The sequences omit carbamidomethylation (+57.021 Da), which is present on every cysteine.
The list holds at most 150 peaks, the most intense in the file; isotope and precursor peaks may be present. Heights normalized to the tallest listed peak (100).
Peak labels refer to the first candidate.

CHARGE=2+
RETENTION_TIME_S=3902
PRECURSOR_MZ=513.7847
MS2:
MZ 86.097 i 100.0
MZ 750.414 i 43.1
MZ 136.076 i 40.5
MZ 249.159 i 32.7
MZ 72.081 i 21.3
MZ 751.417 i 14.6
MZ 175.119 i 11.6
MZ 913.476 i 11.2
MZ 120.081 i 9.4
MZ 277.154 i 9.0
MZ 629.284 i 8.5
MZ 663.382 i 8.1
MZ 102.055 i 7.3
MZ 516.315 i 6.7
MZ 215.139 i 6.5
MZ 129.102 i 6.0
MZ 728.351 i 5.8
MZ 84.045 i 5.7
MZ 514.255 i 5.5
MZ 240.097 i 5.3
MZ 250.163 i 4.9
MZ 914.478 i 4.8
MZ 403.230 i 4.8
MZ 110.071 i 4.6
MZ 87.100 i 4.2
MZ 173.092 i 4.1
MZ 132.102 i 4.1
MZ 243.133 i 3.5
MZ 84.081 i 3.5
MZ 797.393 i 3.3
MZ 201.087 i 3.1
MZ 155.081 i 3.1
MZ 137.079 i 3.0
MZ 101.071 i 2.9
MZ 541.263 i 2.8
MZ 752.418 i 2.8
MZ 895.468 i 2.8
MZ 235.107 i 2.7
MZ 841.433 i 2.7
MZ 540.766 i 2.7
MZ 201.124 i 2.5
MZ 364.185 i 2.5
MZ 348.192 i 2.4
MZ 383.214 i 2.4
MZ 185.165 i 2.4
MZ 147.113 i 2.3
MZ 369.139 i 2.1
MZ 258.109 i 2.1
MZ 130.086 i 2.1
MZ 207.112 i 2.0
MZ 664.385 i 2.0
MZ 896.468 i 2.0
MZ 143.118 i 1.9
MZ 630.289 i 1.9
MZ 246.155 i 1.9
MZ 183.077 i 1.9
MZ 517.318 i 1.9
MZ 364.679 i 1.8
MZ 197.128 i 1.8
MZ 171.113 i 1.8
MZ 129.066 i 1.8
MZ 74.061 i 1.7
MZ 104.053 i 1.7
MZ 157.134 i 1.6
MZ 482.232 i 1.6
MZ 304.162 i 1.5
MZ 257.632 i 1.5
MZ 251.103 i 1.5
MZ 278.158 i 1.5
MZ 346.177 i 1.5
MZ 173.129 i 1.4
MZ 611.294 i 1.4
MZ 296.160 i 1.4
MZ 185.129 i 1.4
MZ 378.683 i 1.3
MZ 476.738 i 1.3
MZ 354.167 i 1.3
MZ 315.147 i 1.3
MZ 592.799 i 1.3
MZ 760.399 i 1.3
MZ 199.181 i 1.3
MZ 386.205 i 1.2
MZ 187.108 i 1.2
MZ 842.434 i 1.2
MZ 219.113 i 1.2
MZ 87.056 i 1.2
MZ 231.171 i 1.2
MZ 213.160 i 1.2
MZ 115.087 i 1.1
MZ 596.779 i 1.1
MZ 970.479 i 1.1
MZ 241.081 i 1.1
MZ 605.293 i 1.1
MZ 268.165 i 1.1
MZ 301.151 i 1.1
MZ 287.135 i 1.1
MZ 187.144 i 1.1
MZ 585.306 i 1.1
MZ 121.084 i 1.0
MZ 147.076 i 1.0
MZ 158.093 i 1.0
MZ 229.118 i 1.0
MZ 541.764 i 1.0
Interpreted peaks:
175.119	y(1)
304.162	y(2)
403.230	y(3)
516.315	y(4)
663.382	y(5)
750.414	y(6)
913.476	y(7)
277.154	b(2)
364.185	b(3)
158.093	y(1)-NH3
287.135	y(2)-NH3
386.205	y(3)-NH3
895.468	y(7)-H2O
346.177	b(3)-H2O
249.159	a(2)
185.165	internal-IV-CO
201.124	internal-VE-CO
207.112	internal-SF-CO
213.160	internal-IV
229.118	internal-VE
235.107	internal-SF
251.103	internal-YS
348.192	internal-SFI
72.081	imm(V)
84.045	imm(E-H2O)
86.097	imm(L/I)
102.055	imm(E)
120.081	imm(F)
136.076	imm(Y)
87.100	imm(L/I) M+1
121.084	imm(F) M+1
137.079	imm(Y) M+1
250.163	a(2) M+1
278.158	b(2) M+1
517.318	y(4) M+1
664.385	y(5) M+1
751.417	y(6) M+1
752.418	y(6) M+2
896.468	y(7)-H2O M+1
914.478	y(7) M+1
Top candidate: IYSFIVER [high]
Mods: none
Elemental formula: C49H75N11O13
Theoretical neutral mass: 1025.5546 Da
Precursor error: +0.3 ppm
Bond coverage: 7 of 7
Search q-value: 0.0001
Protein's organism: Giardia intestinalis
Precursor neutral mass: 1025.555 Da
Residues the ladder does not order: none
Looks chimeric with: EALEQELVDMHAR, 3+, precursor 514.25. Ions: b(2) 201.087, y(2) 246.155, y(3) 383.214, y(4) 514.255, y(5) 629.284, y(6) 728.351, y(7) 841.433, y(8) 970.479

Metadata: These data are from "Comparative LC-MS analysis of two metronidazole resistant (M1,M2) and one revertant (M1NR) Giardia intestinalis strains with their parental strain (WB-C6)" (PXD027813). This one is from Giardia lamblia ATCC 50803. Conditions of this sample: material: trophozoite cells; medium: TYI-S-33; strain: WB-C6; genotype: parental, metronidazole sensitive. Proteolysis was carried out with trypsin. Acquired on Q Exactive Plus with HCD.